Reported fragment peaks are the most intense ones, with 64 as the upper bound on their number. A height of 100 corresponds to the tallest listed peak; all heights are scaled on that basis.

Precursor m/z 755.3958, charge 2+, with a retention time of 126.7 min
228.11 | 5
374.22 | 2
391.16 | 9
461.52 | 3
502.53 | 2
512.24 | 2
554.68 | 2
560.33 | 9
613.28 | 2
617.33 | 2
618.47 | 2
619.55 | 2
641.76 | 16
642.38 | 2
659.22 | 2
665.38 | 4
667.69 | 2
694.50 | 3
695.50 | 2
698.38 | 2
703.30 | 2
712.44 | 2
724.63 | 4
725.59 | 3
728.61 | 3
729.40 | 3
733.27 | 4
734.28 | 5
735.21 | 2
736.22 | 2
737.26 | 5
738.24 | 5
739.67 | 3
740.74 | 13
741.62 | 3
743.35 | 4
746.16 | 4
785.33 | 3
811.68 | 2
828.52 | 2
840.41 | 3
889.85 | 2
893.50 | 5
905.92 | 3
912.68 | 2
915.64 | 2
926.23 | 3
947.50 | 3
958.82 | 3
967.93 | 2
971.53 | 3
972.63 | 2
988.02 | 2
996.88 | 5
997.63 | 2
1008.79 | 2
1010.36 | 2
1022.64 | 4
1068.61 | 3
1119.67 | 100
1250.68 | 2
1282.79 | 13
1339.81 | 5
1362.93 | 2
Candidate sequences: {"(+57.02)-LGYPEEVYELLK": "70%"}
Peak annotations: b2 (228.11) | b3 (391.16) | y9(2+) (560.33) | b5 (617.33) | y10(2+) (641.76) | y5 (665.38) | y7 (893.50) | y8 (1022.64) | y9 (1119.67) | b10 (1250.68) | y10 (1282.79) | y11 (1339.81)

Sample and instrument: The sample was obtained from Bacillus subtilis subsp. subtilis str. 168. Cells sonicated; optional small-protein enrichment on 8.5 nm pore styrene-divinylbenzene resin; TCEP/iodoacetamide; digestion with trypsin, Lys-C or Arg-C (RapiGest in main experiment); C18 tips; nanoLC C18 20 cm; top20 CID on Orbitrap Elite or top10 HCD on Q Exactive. Recorded for this sample: strain: 168 trp+; material: cells; extract: Lys-C digest; method: LTQ Orbitrap Elite, CID. Protein cleavage by trypsin. Fragmentation = CID. Expect fragment mass errors of up to 0.5 m/z.